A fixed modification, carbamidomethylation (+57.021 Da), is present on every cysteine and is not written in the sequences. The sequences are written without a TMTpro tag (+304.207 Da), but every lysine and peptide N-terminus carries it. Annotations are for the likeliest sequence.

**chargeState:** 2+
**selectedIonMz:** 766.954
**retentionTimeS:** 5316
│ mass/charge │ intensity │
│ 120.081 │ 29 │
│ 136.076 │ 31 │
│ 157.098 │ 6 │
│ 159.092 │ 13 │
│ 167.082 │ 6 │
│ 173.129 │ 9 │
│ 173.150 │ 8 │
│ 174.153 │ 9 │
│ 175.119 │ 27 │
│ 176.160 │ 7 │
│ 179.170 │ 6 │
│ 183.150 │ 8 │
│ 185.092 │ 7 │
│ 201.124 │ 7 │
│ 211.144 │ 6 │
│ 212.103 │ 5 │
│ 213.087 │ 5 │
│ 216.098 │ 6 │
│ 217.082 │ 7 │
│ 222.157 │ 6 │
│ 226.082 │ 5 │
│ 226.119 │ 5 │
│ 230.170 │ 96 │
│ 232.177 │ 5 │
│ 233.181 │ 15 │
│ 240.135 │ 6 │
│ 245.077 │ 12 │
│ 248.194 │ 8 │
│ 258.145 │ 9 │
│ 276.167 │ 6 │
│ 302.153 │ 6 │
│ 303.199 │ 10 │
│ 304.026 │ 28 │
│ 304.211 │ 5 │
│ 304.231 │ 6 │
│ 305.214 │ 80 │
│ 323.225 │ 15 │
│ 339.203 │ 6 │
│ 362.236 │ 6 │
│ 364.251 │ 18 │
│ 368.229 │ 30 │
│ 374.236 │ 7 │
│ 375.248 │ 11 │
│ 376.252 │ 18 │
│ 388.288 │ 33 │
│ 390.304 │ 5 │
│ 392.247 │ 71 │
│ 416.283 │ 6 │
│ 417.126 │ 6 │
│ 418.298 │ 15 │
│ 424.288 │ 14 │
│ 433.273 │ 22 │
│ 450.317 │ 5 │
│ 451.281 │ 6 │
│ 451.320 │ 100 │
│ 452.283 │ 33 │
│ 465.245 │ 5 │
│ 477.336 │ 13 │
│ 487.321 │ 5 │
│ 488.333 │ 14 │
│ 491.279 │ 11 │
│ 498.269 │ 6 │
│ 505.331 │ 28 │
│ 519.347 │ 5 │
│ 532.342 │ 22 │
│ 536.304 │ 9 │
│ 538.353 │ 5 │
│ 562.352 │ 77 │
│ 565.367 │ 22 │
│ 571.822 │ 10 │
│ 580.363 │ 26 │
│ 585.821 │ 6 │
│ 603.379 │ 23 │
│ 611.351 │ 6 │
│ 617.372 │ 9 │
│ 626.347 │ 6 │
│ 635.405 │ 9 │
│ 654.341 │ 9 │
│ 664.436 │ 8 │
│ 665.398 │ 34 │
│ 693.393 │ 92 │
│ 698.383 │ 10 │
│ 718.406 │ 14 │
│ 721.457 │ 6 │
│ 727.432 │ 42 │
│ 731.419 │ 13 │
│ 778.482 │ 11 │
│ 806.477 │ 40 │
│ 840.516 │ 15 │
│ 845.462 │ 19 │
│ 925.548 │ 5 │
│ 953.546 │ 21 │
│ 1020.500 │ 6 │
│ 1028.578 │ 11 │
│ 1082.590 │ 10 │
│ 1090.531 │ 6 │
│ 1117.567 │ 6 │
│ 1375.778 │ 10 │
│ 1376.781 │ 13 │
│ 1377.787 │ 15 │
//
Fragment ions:
* 451.320 = y1 +K
* 580.363 = y2 +E
* 727.432 = y3 +F
* 840.516 = y4 +I
* 1028.578 = y6 +GM
* 392.247 = b1 +S
* 505.331 = b2 +L
* 562.352 = b3 +G
* 693.393 = b4 +M
* 806.477 = b5 +I
* 953.546 = b6 +F
* 1082.590 = b7 +E
* 487.321 = b2-H2O
* 364.251 = a1
* 477.336 = a2
* 665.398 = a4
* 778.482 = a5
* 925.548 = a6
* 302.153 = int(LGM)
* 120.081 = immonium F
* 305.214 = intact tag
Ranking:
1) SLGMIFEK - secure, 99%
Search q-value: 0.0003
Protein match: Ornithine transcarbamylase, mitochondrial (Otc, P00481)
Observed mass: 1531.893 Da
Order taken from the database: none

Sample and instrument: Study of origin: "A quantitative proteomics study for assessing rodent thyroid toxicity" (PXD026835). This sample is of Rattus norvegicus origin. Conditions of this sample: strain: Wistar (RjHan:WI), male; material: liver; fraction: 1. Digestion: trypsin. The fragmentation method was HCD, and the measurements were made on Q Exactive HF.